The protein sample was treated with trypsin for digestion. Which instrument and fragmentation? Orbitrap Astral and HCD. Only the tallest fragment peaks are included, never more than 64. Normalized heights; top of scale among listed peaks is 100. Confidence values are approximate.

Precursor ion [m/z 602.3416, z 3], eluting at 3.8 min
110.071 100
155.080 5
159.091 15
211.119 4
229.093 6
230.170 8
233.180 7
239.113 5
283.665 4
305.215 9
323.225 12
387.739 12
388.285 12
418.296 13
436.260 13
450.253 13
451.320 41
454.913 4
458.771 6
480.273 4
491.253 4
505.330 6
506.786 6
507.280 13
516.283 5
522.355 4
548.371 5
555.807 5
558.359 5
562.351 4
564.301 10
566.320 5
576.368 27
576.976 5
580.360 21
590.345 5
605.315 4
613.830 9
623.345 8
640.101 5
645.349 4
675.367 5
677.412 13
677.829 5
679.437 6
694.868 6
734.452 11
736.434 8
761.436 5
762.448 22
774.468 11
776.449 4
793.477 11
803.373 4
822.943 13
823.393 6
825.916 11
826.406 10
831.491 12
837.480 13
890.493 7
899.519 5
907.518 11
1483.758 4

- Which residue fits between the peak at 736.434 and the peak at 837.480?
  With a residue mass of 101.048, threonine (T) matches the gap of 101.046.

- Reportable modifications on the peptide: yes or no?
  Yes, as follows: a TMTpro tag on the N-terminus and a TMTpro tag on K12.

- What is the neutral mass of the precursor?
  Subtract 1.00728 from the m/z and multiply the result by 3: 1804.003 Da.

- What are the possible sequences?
  (+304.21)-GFGGITHGPPEK(+304.21)
Reliability: high, 99%

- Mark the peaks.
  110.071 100 H immonium
155.080 5 int(GP)
159.091 15 ?
211.119 4 int(TH-CO)
229.093 6 ?
230.170 8 ?
233.180 7 ?
239.113 5 int(TH)
283.665 4 ?
305.215 9 tag ion
323.225 12 ?
387.739 12 y4++
388.285 12 ?
418.296 13 ?
436.260 13 ?
450.253 13 ?
451.320 41 y1
454.913 4 ?
458.771 6 ?
480.273 4 ?
491.253 4 ?
505.330 6 ?
506.786 6 ?
507.280 13 b8-H2O++
516.283 5 b8++
522.355 4 ?
548.371 5 ?
555.807 5 b9-H2O++
558.359 5 ?
562.351 4 y2-H2O
564.301 10 ?
566.320 5 b3
576.368 27 ?
576.976 5 ?
580.360 21 y2
590.345 5 ?
605.315 4 ?
613.830 9 ?
623.345 8 b4
640.101 5 ?
645.349 4 ?
675.367 5 ?
677.412 13 y3
677.829 5 ?
679.437 6 ?
694.868 6 ?
734.452 11 ?
736.434 8 b5
761.436 5 ?
762.448 22 ?
774.468 11 y4
776.449 4 ?
793.477 11 ?
803.373 4 ?
822.943 13 ?
823.393 6 ?
825.916 11 ?
826.406 10 ?
831.491 12 y5
837.480 13 b6
890.493 7 ?
899.519 5 ?
907.518 11 ?
1483.758 4 ?